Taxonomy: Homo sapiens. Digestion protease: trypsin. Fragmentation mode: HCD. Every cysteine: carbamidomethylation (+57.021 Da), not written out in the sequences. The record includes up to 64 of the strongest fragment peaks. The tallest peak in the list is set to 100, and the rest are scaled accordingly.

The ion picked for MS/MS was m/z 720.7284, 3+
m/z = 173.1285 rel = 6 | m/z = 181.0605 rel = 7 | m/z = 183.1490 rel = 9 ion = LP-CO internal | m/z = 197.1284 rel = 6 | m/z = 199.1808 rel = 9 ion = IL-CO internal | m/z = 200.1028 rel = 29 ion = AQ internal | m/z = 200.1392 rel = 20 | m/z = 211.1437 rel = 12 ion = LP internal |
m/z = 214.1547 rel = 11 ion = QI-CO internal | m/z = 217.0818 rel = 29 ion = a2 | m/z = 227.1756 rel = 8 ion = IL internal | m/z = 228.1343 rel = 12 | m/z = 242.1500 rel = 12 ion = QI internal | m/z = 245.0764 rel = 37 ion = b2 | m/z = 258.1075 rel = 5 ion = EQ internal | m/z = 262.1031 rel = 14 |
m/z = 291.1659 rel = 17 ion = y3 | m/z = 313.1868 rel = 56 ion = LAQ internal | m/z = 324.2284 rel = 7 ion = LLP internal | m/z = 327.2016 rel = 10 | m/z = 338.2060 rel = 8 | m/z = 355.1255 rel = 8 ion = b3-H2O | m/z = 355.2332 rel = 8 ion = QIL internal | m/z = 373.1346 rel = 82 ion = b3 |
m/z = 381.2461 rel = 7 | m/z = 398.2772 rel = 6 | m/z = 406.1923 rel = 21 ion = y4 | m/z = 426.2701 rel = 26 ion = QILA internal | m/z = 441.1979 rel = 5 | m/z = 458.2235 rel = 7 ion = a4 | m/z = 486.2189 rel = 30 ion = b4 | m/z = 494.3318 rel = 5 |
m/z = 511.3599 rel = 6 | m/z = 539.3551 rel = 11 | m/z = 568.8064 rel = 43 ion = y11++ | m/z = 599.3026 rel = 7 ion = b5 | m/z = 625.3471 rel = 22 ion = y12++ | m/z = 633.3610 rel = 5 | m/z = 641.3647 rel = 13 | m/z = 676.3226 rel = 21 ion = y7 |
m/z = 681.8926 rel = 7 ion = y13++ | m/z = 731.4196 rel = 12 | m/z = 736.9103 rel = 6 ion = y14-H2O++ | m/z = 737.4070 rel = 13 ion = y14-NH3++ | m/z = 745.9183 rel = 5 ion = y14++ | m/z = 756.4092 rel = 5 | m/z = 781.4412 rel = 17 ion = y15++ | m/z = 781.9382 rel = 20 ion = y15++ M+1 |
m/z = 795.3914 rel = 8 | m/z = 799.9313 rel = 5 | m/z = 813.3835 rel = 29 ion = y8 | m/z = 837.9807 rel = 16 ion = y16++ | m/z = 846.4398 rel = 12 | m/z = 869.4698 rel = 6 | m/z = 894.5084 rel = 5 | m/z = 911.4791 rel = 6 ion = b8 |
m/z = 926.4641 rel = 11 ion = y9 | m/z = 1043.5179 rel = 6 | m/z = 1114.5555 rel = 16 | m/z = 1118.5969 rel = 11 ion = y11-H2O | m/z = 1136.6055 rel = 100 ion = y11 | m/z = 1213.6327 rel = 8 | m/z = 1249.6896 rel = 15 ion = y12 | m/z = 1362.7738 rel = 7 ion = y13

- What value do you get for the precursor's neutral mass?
  A neutral mass of 2159.163 Da follows from (m/z − 1.00728) × 3.

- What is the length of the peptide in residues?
  It has 20 residues.

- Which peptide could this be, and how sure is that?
  DEQILAQLLPLLHGNVN[+0.9840]GSK (very high, 99%)

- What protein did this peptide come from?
  Chromatin assembly factor 1 subunit A (CHAF1A, Q13111), residues 732 to 751.

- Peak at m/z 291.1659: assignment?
  The peak at m/z 291.1659 is y3: the last 3 residues (GSK), charge 1+.

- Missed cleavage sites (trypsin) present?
  None present.